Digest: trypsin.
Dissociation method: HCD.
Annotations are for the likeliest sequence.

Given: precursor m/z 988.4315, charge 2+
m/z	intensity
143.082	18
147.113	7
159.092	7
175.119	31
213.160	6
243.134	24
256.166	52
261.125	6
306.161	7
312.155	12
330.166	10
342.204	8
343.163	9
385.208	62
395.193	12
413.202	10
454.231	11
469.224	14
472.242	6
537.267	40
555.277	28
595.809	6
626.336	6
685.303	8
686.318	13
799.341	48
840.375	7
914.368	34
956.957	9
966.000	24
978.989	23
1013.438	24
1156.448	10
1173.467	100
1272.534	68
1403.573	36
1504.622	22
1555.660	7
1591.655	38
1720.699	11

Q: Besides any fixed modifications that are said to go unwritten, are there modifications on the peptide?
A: Yes, the peptide carries carbamylation on the N-terminus and carbamidomethylation on C8.

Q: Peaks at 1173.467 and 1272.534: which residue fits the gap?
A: Measured gap 99.067 versus residue mass 99.068: a match to valine (V).

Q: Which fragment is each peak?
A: 175.12 [y1 +R], 306.16 [y2 +M], 469.22 [y3 +Y], 685.30 [y5 +SE], 799.34 [y6 +N], 914.37 [y7 +D], 1013.44 [y8 +V], 1173.47 [y9 +C(cam)], 1272.53 [y10 +V], 1403.57 [y11 +M], 1504.62 [y12 +T], 1591.66 [y13 +S], 1720.70 [y14 +E], 143.08 [b1 +(carb)-V], 256.17 [b2 +L], 385.21 [b3 +E], 472.24 [b4 +S], 1156.45 [y9-NH3], 454.23 [b4-H2O], 555.28 [b5-H2O], 686.32 [b6-H2O], 243.13 [internal LE], 312.16 [internal LES-H2O], 330.17 [internal LES]

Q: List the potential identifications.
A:
1. (carb)-VLESTMVC(cam)VDNSEYMR (prob. 0.99)

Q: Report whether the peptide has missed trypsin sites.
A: None present.

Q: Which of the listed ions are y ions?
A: y1, y2, y3, y5, y6, y7, y8, y9, y10, y11, y12, y13 and y14.